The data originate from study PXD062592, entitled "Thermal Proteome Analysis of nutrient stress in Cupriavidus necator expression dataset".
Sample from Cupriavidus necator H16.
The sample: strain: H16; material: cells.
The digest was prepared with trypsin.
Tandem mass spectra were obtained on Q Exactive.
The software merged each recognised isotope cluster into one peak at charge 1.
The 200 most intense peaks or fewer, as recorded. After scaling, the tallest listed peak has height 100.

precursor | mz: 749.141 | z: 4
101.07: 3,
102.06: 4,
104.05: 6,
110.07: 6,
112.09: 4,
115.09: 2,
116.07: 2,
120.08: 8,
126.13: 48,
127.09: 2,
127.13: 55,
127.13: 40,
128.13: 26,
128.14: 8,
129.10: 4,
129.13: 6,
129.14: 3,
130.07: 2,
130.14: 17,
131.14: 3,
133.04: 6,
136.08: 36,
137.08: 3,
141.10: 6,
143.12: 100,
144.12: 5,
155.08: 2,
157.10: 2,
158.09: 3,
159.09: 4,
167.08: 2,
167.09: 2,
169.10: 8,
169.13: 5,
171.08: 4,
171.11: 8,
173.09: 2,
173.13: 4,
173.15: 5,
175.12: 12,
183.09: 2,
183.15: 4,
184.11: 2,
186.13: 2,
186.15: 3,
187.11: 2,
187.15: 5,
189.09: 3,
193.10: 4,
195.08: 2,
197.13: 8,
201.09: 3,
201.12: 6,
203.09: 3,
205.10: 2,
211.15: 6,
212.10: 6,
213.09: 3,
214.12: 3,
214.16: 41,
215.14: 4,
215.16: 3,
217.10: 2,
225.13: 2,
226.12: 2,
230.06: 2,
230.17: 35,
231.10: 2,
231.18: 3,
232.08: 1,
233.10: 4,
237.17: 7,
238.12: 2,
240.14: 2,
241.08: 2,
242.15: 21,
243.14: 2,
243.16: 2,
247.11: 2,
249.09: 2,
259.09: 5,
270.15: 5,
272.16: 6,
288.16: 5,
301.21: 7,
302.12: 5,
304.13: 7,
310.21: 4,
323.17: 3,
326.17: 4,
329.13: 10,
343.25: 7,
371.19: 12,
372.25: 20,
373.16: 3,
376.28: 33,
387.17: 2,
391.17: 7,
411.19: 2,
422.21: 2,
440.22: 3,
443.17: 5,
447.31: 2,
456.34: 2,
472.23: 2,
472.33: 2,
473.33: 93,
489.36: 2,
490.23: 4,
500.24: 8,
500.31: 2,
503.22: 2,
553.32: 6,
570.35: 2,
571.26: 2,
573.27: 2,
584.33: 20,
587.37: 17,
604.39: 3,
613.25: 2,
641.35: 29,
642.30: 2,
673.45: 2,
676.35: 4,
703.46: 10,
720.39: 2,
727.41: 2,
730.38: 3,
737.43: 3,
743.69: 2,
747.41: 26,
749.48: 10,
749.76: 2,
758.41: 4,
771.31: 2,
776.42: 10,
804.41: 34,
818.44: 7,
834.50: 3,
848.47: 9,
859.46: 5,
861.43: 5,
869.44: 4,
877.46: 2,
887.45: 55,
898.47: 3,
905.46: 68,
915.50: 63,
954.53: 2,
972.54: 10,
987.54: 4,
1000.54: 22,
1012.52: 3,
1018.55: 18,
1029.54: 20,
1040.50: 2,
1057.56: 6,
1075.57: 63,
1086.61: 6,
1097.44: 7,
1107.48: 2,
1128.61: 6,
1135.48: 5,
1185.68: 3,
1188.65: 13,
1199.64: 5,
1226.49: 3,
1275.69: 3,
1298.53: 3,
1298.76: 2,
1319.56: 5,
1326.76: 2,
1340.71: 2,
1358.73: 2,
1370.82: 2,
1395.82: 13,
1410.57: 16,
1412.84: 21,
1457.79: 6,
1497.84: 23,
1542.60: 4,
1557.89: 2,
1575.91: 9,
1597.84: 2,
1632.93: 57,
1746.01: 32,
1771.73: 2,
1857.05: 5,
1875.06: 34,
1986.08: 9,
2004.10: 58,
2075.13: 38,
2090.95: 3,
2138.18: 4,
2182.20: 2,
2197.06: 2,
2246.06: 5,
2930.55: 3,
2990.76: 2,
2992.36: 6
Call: (+229.16)-AAPDGYTIGISTVSTMAVNPAC(+57.02)NPK(+229.16)
P(correct): 0.99
Calculated monoisotopic mass: 2992.5404 Da | Share of listed intensity explained: 61% | Bonds covered: 19 of 24 | Stretches of unproven order: P3-D4, T12-M16
Identified fragments:
* 104.05 = imm. M
* 126.13 = reporter ion
* 127.13 = reporter ion
* 127.13 = reporter ion
* 128.13 = reporter ion
* 128.14 = reporter ion
* 129.13 = reporter ion
* 129.14 = reporter ion
* 130.14 = reporter ion
* 131.14 = reporter ion
* 133.04 = imm. C(cam)
* 136.08 = imm. Y
* 137.08 = imm. Y M+1
* 141.10 = internal AP-CO
* 143.12 = internal IG-CO
* 144.12 = internal IG-CO M+1
* 169.10 = internal AP
* 171.08 = internal ST-H2O
* 171.11 = internal IG
* 173.13 = internal IS-CO
* 184.11 = internal NP-CO
* 186.13 = internal VN-CO
* 187.11 = internal VS
* 187.15 = internal TI-CO
* 189.09 = internal ST
* 197.13 = internal TI-H2O
* 201.12 = internal IS
* 203.09 = internal MA
* 205.10 = internal TM-CO
* 212.10 = internal NP
* 213.09 = internal PD
* 214.12 = internal VN
* 215.14 = internal TI
* 230.17 = cleaved tag
* 231.18 = cleaved tag M+1
* 232.08 = internal AC(+57.02)
* 233.10 = internal TM
* 237.17 = y2++
* 270.15 = internal STV-H2O
* 272.16 = internal TIG
* 288.16 = internal STV
* 301.21 = b1
* 304.13 = internal TMA
* 329.13 = internal PAC(+57.02)
* 372.25 = b2
* 376.28 = y1
* 391.17 = internal STMA
* 443.17 = internal NPAC(+57.02)
* 473.33 = y2
* 570.35 = y3-NH3
* 584.33 = b4
* 587.37 = y3
* 641.35 = b5
* 730.38 = y4-NH3
* 747.41 = y4
* 776.42 = a6
* 804.41 = b6
* 818.44 = y5
* 877.46 = a7
* 887.45 = b7-H2O
* 898.47 = y6-NH3
* 905.46 = b7
* 915.50 = y6
* 1000.54 = b8-H2O
* 1012.52 = y7-NH3
* 1018.55 = b8
* 1029.54 = y7
* 1057.56 = b9-H2O
* 1075.57 = b9
* 1128.61 = y8
* 1188.65 = b10
* 1199.64 = y9
* 1275.69 = b11
* 1358.73 = b12-H2O
* 1457.79 = b13-H2O